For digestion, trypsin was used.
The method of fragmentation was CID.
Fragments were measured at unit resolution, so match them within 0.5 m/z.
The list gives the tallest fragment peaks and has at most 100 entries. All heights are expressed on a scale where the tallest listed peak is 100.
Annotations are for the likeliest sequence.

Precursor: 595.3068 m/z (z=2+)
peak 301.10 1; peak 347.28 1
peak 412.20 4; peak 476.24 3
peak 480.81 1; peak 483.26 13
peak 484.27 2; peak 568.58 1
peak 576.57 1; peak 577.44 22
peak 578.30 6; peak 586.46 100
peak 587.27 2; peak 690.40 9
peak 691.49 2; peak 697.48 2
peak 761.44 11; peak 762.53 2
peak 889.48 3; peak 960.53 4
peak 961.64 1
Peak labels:
y3: 347.28
y4: 476.24
y5: 577.44
y6: 690.40
y7: 761.44
y8: 889.48
y9: 960.53
b4-NH3: 412.20
b5-NH3: 483.26
b7-NH3: 697.48
parent-H2O^2: 586.46
b5-NH3 isotope: 484.27
y5 isotope: 578.30
y6 isotope: 691.49
y7 isotope: 762.53
y9 isotope: 961.64
Interpretation: QTAQALTEAEK - confident
Elemental formula: C49H84N14O20; Calculated monoisotopic mass: 1188.5986 Da; Error: +0.3 ppm; Share of listed intensity explained: 97%; Bond coverage: 7 of 10; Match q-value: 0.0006; Taxon: Butyrivibrio fibrisolvens